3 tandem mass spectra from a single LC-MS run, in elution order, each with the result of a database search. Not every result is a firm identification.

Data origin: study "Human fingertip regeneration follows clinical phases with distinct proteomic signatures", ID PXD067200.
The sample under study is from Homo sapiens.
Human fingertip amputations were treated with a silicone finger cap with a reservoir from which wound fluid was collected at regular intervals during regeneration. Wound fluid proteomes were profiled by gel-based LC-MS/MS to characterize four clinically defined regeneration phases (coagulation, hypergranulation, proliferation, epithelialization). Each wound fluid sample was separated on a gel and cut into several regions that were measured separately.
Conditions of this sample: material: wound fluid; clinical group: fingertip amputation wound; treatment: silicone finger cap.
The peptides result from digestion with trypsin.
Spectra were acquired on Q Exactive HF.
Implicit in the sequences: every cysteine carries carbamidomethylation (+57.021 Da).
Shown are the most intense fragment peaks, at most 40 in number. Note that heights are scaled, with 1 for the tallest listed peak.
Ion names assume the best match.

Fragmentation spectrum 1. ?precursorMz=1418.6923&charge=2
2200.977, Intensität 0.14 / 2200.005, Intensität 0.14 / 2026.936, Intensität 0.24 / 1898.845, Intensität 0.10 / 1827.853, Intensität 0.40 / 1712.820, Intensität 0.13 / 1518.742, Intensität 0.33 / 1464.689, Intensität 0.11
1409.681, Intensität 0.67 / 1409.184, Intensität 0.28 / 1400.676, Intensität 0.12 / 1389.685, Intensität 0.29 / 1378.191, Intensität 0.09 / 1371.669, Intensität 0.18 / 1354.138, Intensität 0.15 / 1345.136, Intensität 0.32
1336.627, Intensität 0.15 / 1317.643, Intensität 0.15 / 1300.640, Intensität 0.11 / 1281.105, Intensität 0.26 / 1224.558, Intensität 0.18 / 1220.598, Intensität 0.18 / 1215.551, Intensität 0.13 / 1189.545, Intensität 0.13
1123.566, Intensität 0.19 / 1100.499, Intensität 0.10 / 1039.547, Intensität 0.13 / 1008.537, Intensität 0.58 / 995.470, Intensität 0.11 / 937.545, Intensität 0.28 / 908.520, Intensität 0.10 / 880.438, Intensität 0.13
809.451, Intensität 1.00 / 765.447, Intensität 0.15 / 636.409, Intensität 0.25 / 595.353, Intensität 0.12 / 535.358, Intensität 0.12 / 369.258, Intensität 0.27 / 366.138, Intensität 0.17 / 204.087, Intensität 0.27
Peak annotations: none made
Top candidate: not identified

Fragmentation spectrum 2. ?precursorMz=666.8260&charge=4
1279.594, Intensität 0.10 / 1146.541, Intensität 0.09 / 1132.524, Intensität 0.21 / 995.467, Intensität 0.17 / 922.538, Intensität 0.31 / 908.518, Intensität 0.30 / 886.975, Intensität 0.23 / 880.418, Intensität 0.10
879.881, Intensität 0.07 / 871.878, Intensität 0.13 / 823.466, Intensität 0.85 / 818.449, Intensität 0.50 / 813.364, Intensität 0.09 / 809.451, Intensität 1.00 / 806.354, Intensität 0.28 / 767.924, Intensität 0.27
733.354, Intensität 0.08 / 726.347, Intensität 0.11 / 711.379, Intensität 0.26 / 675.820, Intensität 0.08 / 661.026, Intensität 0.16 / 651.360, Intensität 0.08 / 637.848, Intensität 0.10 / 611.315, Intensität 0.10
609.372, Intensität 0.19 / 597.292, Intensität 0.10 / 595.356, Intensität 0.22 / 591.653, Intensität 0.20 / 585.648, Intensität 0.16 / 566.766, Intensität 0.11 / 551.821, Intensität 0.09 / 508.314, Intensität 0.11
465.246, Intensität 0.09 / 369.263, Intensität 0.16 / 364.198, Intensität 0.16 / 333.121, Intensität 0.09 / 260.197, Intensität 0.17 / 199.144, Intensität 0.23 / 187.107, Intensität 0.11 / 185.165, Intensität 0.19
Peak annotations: none made
Top candidate: unknown

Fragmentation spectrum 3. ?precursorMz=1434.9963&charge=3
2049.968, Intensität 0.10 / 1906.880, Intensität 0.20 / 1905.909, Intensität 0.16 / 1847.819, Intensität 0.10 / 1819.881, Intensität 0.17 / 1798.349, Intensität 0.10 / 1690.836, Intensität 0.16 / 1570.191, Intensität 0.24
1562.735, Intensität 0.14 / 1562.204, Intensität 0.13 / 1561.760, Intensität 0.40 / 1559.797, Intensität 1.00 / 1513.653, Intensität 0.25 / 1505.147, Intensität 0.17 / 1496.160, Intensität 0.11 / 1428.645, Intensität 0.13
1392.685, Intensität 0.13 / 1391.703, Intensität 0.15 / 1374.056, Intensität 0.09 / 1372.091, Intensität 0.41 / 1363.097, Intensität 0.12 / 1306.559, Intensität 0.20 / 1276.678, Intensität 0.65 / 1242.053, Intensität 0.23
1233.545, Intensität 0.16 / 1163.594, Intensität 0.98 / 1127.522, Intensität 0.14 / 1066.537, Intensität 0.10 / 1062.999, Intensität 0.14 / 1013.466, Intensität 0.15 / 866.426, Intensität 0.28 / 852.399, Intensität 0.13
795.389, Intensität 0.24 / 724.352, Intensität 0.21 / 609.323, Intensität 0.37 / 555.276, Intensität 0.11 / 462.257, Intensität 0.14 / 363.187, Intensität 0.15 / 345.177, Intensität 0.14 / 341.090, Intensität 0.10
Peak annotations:
363.187,y(3) +ESK
462.257,y(4) +V
609.323,y(5) +F
724.352,y(6) +D
795.389,y(7) +A
866.426,y(8) +A
1066.537,y(10) +SL
1163.594,y(11) +P
1276.678,y(12) +L
1391.703,y(13) +D
1559.797,y(15) +PA
1690.836,y(16) +M
1819.881,y(17) +E
1847.819,b(32) 2+
345.177,y(3)-H2O
1233.545,b(20)-H2O 2+
1505.147,b(25)-H2O 2+
555.276,internal PSLAAD
Top candidate: ECCEKPLLEK(+42.01)SHCIAEVENDEMPADLPSLAADFVESK - 20%; else ECCEK(+42.01)PLLEKSHCIAEVENDEMPADLPSLAADFVESK - 5%; else other - 75%